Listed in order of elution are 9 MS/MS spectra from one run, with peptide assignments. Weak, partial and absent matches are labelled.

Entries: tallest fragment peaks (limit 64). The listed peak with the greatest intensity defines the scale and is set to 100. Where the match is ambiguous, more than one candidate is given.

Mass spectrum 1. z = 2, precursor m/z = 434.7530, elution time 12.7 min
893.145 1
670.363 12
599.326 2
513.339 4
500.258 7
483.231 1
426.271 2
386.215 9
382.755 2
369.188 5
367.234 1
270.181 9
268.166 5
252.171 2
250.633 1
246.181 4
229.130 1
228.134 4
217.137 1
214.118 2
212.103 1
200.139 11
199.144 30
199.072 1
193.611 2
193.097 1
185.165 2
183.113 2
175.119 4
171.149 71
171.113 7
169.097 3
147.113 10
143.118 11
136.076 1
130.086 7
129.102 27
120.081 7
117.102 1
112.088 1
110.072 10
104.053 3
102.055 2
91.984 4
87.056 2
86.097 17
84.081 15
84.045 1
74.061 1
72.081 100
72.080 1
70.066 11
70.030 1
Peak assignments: 175.119 -> y1, 386.215 -> y4, 193.611 -> y4 2+, 500.258 -> y5, 250.633 -> y5 2+, 599.326 -> y6, 670.363 -> y7, 199.144 -> b2, 270.181 -> b3, 369.188 -> y4-NH3, 483.231 -> y5-NH3, 252.171 -> b3-H2O, 171.149 -> a2, 143.118 -> int(VA-CO), 171.113 -> int(VA), 212.103 -> int(NP), 214.118 -> int(VN), 70.066 -> immonium P, 72.081 -> immonium V, 87.056 -> immonium N, 112.088 -> immonium R-NH3
Best candidate: VVAVNPGGR [70%]

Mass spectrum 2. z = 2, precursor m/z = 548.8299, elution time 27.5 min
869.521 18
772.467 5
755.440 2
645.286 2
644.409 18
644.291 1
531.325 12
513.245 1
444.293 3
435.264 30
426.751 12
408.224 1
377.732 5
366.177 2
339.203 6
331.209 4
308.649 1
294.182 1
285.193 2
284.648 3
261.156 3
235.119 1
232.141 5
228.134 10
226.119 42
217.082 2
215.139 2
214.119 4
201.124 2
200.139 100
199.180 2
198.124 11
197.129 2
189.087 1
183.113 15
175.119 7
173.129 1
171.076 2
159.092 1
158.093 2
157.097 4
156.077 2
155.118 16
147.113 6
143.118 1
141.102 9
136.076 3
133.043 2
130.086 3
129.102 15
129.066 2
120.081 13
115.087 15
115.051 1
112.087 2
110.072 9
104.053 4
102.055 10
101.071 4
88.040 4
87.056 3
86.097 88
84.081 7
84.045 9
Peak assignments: 175.119 -> y1, 232.141 -> y2, 331.209 -> y3, 444.293 -> y4, 531.325 -> y5, 644.409 -> y6, 772.467 -> y7, 869.521 -> y8, 435.264 -> y8 2+, 228.134 -> b2, 158.093 -> y1-NH3, 755.440 -> y7-NH3, 377.732 -> y7-H2O 2+, 426.751 -> y8-NH3 2+, 87.056 -> a1, 200.139 -> a2, 129.102 -> int(VG-CO), 157.097 -> int(VG), 173.129 -> int(LS-CO), 183.113 -> int(LS-H2O), 198.124 -> int(PQ-CO), 201.124 -> int(LS), 226.119 -> int(PQ), 339.203 -> int(IPQ), 84.045 -> immonium Q-NH3, 86.097 -> immonium L/I, 101.071 -> immonium Q, 112.087 -> immonium R-NH3
Best candidate: NIPQLSLVGR [99%]
Precursor error: +4.7 ppm

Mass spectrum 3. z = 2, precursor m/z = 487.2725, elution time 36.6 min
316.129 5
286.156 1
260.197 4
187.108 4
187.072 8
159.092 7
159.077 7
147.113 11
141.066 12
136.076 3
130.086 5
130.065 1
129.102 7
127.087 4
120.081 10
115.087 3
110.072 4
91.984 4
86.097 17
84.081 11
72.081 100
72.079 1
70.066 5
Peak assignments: 147.113 -> y1, 260.197 -> y2, 187.072 -> b2, 129.102 -> y1-H2O, 130.086 -> y1-NH3, 159.077 -> a2, 286.156 -> int(VW), 316.129 -> int(WE), 72.081 -> immonium V, 84.081 -> immonium K-NH3, 86.097 -> immonium L/I, 159.092 -> immonium W
Best candidate: ADVWEILK [30%]

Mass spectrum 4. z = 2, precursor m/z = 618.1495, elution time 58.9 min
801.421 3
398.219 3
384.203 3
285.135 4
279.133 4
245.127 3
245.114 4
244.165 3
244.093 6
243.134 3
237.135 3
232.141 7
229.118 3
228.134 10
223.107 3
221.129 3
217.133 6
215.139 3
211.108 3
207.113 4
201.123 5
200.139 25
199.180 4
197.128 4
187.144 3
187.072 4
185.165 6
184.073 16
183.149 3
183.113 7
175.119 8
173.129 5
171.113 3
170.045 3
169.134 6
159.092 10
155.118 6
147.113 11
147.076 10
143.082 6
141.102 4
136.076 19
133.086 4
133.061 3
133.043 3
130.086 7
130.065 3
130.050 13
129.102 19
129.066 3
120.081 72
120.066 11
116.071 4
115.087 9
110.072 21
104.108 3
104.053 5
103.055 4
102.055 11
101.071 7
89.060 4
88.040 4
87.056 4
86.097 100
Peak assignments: no ion series assigned
Best candidate: no confident match

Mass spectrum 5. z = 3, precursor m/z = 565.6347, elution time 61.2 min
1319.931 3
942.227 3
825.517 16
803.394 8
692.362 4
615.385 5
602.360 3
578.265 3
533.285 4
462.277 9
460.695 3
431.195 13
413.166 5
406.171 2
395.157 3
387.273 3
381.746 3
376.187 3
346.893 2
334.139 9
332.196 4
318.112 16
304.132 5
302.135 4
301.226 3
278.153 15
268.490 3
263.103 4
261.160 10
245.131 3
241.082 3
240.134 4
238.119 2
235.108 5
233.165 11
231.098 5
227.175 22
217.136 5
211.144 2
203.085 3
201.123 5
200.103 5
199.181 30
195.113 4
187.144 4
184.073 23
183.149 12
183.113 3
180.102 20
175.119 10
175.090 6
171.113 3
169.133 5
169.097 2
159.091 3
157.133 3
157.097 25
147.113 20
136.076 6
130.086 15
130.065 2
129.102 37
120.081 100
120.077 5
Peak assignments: no ion series assigned
Best candidate: no peptide assigned

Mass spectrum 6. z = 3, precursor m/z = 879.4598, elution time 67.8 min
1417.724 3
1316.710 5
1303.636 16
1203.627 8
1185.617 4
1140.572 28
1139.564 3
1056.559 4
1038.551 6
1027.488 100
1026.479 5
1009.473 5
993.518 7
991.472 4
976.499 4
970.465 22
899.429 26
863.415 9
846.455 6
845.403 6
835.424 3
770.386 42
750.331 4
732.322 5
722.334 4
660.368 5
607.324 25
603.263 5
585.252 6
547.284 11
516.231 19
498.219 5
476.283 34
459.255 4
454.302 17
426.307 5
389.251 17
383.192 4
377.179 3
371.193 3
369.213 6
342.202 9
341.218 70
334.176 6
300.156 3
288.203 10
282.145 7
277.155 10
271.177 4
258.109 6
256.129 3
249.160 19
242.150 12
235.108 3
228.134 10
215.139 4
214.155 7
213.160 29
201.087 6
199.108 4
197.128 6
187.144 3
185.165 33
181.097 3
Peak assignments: no ion series assigned
Best candidate: no reliable match

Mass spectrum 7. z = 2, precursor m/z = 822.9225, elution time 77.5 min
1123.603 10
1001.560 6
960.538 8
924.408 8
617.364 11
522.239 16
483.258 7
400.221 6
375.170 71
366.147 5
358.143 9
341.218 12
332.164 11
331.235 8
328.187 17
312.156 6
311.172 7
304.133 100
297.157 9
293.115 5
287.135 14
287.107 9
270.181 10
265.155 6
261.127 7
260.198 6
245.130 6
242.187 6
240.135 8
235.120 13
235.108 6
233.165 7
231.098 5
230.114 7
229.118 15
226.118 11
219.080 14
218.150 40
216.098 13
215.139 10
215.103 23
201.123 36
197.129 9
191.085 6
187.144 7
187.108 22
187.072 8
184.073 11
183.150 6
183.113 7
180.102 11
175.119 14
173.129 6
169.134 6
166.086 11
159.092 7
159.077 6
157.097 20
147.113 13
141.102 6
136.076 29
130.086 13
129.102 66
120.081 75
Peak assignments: no ion series assigned
Best candidate: no peptide assigned

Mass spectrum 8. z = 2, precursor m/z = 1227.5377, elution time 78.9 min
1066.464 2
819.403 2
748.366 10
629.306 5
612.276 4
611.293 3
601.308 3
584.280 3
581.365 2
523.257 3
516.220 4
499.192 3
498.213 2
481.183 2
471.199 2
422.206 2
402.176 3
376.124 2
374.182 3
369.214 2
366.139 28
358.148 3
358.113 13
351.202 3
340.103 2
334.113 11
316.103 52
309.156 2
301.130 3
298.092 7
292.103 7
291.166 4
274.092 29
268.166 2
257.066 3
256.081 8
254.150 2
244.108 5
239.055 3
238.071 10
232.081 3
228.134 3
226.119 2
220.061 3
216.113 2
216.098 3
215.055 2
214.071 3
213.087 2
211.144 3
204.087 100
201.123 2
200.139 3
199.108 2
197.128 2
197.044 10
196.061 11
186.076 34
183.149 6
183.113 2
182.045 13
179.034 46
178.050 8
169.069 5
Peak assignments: no ion series assigned
Best candidate: none found

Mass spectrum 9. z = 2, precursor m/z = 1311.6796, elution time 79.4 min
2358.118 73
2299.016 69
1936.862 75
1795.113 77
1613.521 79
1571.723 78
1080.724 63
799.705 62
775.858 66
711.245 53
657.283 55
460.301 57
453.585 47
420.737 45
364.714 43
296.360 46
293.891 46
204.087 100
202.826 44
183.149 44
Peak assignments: no ion series assigned
Best candidate: no peptide assigned

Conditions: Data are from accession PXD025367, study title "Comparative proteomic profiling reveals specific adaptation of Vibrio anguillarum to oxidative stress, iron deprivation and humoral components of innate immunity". Sample conditions: organism: Vibrio anguillarum. The protease used was trypsin. Instrument and fragmentation method: Q Exactive, HCD.